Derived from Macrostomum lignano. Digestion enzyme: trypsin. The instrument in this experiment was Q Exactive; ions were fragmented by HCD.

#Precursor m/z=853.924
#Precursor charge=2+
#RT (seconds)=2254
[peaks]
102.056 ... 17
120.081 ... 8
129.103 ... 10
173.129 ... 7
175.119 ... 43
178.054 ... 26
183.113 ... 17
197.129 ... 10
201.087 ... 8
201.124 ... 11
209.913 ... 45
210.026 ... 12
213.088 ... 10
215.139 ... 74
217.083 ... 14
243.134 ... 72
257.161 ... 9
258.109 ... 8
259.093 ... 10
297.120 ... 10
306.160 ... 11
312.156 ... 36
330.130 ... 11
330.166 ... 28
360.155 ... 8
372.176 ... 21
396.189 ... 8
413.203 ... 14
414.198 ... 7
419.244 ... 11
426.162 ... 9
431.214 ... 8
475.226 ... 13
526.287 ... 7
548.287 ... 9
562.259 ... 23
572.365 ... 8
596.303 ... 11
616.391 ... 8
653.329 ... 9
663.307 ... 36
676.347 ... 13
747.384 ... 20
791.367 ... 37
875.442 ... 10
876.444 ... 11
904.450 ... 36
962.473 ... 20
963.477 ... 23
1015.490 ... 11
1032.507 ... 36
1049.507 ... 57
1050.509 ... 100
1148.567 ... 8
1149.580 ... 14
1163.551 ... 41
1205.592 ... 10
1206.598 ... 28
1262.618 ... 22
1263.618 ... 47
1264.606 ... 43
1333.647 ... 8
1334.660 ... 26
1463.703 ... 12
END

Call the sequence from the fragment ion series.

For precursor m/z 853.924 and charge 2+: neutral mass 1705.833 Da.

y series | from C-terminus | start H2O + H+ (19.018):
y1 175.119: +156.101 = R
y(n) 475.226: +300.107 = maybe H + Y, or N + W; order not shown
y(n) 562.259: +87.033 = S
y(n) 663.307: +101.048 = T
y(n) 791.367: +128.060 = Q
y(n) 904.450: +113.083 = L/I
y(n) 1032.507: +128.057 = Q
y(n) 1163.551: +131.044 = M
y(n) 1264.606: +101.055 = T
Subtracting the last y ion from MH+: 442.23 = a gap that this step does not resolve

b ions read from the N-terminal end; the starting point is a proton (1.007):
b2 201.124: +200.117 = maybe L/I + S, or T + V; order not shown
b3 330.166: +129.042 = E

From b 330.166, y 1264.606 and the neutral mass: 113.08 = L/I

The steps fix <200.117>ELTMQLQTS<300.107>R, where a mass stands for residues that they leave open. L = Leu or Ile.

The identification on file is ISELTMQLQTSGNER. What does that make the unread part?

IS accounts for the 200.117 gap (calc. 200.116).
GNE accounts for the 300.107 gap (calc. 300.107).
The whole peptide comes to 1705.830 Da, against 1705.833 measured.

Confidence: secure
Assignments: 175.119 is y1; 475.226 is y4; 562.259 is y5; 663.307 is y6; 791.367 is y7; 396.189 is y7++; 904.450 is y8; 1032.507 is y9; 1163.551 is y10; 1264.606 is y11; 201.124 is b2; 330.166 is b3; 1015.490 is y9-NH3; 183.113 is b2-H2O; 312.156 is b3-H2O; 526.287 is b5-H2O; 173.129 is a2; 360.155 is internal-TSGN; 431.214 is internal-SELT; 102.056 is imm(E)
Probably mixed in: LEEAGGVSSQAQELMR (2+), giving 243.134 is b2; 306.160 is y2; 372.176 is b3; 419.244 is y3; 548.287 is y4; 676.347 is y5; 747.384 is y6; 875.442 is y7; 962.473 is y8; 1049.507 is y9; 1205.592 is y11; 1262.618 is y12; 1333.647 is y13